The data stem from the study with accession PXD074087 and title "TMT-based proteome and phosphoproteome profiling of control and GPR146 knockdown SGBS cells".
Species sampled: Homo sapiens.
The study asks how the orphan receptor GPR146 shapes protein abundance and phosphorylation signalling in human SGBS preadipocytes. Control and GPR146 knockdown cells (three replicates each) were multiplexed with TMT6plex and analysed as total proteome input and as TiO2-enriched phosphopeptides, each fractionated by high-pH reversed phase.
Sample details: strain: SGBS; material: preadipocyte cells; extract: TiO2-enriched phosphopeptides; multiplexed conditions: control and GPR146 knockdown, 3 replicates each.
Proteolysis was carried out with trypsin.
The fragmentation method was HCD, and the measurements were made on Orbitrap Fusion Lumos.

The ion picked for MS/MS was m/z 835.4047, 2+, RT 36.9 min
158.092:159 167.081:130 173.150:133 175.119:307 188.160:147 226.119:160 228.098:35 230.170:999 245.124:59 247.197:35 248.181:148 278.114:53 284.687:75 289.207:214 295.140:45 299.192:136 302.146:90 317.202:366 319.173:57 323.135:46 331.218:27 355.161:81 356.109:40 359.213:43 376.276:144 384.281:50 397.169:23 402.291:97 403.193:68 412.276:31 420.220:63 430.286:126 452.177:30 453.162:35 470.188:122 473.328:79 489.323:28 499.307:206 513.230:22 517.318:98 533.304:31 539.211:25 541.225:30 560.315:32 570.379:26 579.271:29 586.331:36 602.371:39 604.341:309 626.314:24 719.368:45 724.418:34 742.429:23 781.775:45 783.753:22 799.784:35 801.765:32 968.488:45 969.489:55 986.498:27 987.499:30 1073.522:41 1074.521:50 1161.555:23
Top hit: (tmt)-SLS(ph)PQEDALTGSR (strong, 95%); else (tmt)-S(ph)LSPQEDALTGSR (very weak, 5%)
Same sequence; the site is what is uncertain.
Molecular formula: C63[13C]4H114N18[15N]O28P
Calculated monoisotopic mass: 1668.7923 Da
Explained intensity: 65%
Backbone bonds with an ion: 9 of 12
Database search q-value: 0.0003
Measured neutral mass: 1668.795 Da
Stretches of unproven order: P4-E6, G11-S12
Interpreted peaks (first sequence):
  175.119 y1
  319.173 y3
  420.220 y4
  533.304 y5
  604.341 y6
  719.368 y7
  1073.522 y10
  317.202 b1
  430.286 b2
  158.092 y1-17
  245.124 y2-17
  302.146 y3-17
  403.193 y4-17
  586.331 y6-18
  412.276 b2-18
  499.307 b3-98
  579.271 b3-18
  724.418 b5-98
  968.488 b7-98
  289.207 a1
  402.291 a2
  226.119 PQ internal
  355.161 PQE internal
  470.188 PQED internal
  541.225 PQEDA internal
  230.170 intact tag
  1074.521 y10 13C